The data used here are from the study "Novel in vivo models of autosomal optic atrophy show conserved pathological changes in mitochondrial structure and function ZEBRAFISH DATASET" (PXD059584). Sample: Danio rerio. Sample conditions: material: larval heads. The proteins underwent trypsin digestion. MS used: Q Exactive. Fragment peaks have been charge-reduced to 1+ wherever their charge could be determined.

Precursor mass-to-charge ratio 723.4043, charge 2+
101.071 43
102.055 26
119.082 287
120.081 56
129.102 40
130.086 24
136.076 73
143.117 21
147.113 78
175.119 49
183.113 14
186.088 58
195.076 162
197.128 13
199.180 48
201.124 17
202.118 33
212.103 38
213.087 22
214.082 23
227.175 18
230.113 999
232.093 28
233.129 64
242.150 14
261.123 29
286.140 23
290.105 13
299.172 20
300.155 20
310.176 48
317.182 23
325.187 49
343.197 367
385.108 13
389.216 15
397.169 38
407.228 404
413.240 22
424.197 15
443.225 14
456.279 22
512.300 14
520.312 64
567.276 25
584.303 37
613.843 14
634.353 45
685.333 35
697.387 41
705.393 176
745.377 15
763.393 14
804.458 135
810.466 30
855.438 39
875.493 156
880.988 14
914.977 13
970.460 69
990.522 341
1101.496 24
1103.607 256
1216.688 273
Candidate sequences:
* TQLLDAVANLPYK: firm
Theoretical neutral mass: 1444.7926 Da
Precursor mass error: +1.0 ppm
Explained intensity: 77%
Bond coverage: 11 of 12
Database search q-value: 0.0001
Organism: Danio rerio
Neutral mass: 1444.794 Da
Residues the ladder does not order: T1-Q2
Assignments: 101.071 (immonium Q), 129.102 (y_1-H2O), 130.086 (y_1-NH3), 136.076 (immonium Y), 147.113 (y_1), 186.088 (internal-AN), 199.180 (internal-LL-CO), 202.118 (a_2), 212.103 (b_2-H2O), 213.087 (b_2-NH3), 227.175 (internal-LL), 230.113 (b_2), 233.129 (internal-PY-CO), 242.150 (internal-QL), 261.123 (internal-PY), 286.140 (internal-DAV), 299.172 (internal-ANL), 300.155 (internal-LDA), 310.176 (y_2), 325.187 (b_3-H2O), 343.197 (b_3), 389.216 (y_3-H2O), 407.228 (y_3), 413.240 (internal-LLDA), 456.279 (b_4), 520.312 (y_4), 634.353 (y_5), 705.393 (y_6), 804.458 (y_7), 875.493 (y_8), 990.522 (y_9), 1103.607 (y_10), 1216.688 (y_11)